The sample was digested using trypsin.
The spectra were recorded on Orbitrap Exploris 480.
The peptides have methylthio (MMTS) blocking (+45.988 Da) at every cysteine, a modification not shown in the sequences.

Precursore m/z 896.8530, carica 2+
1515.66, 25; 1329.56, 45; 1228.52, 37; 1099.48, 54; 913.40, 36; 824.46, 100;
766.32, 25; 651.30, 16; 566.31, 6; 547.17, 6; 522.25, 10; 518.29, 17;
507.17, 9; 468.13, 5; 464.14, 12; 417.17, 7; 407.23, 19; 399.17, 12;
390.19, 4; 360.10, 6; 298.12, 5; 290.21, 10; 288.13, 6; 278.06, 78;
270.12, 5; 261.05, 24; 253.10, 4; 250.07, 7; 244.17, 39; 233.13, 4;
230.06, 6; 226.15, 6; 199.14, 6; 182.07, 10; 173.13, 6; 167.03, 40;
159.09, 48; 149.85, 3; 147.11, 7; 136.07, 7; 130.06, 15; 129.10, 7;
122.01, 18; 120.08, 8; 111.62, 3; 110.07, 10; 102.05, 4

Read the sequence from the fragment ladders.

The precursor sits at m/z 896.8530 with charge 2+, so the neutral mass is 1791.691 Da.

Beginning at water plus a proton (19.018), read the y ions from the C-terminus:
y1 147.11: +128.09 = K
y2 244.17: +97.06 = P
y3 407.23: +163.06 = Y
y4 522.25: +115.02 = D
y5 651.30: +129.05 = E
y6 766.32: +115.02 = D
y7 913.40: +147.08 = F
y8 1099.48: +186.08 = W
y9 1228.52: +129.04 = E
y10 1329.56: +101.04 = T
y11 1515.66: +186.10 = W
Intact peptide (MH+) less the final y ion: 277.04 = a gap (could be C(+45.99) + Q, in either order)

The b ions, taken from the N-terminus, build up from a proton (1.007):
b2 278.06: +277.05 = a gap (could be C(+45.99) + Q, in either order)
b3 464.14: +186.08 = W

Combined: <277.05>WTEWFDEDYPK. These steps give only the mass of each gap.

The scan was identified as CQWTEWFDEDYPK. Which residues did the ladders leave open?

The gap of 277.05 is C[+45.9877]Q, calculated 277.055.
The whole peptide comes to 1791.691 Da, against 1791.691 measured.

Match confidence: very strong, 99%
What each peak is: 102.05 imm. E; 120.08 imm. F; 122.01 a1; 129.10 y1-18; 136.07 imm. Y; 147.11 y1; 159.09 imm. W; 226.15 y2-18; 244.17 y2; 250.07 a2; 270.12 int WT-18; 278.06 b2; 288.13 int WT; 360.10 int DED; 399.17 int WTE-18; 407.23 y3; 417.17 int WTE; 464.14 b3; 507.17 int FDED; 522.25 y4; 547.17 b4-18; 651.30 y5; 766.32 y6; 913.40 y7; 1099.48 y8; 1228.52 y9; 1329.56 y10; 1515.66 y11